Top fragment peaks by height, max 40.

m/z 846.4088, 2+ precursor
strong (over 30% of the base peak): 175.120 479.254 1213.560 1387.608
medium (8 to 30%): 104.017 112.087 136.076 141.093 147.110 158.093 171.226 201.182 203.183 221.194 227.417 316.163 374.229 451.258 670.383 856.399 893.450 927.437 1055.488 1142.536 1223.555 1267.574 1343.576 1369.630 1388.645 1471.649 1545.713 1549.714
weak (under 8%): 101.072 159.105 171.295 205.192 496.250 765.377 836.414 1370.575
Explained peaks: 101.07 = imm Q; 112.09 = imm R-NH3; 136.08 = imm Y; 158.09 = y1-NH3; 175.12 = y1; 316.16 = y3-NH3; 451.26 = a1; 479.25 = b1; 496.25 = y4; 765.38 = b4; 836.41 = b5; 856.40 = y8; 893.45 = b6; 927.44 = y9; 1055.49 = y10; 1142.54 = y11; 1213.56 = y12
First choice: (+304.21)-C(+71.04)ASQAGMTAYGTR
Confidence in the match: high
Could also be: n/a
Mods: an iTRAQ 8-plex tag on the N-terminus and propionamide on C1
Intensity explained: 44%
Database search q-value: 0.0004
Measured neutral mass: 1690.803 Da
Stretches of unproven order: M7-A9, Y10-T12

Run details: The sample was prepared from Capra hircus. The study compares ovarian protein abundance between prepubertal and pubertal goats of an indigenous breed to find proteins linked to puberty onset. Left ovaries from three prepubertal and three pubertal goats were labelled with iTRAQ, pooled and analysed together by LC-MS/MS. The sample: strain: Anhui white goat; material: ovary; itraq mix: prepubertal and pubertal ovaries. Proteolysis was carried out with trypsin. Instrument = Q Exactive HF.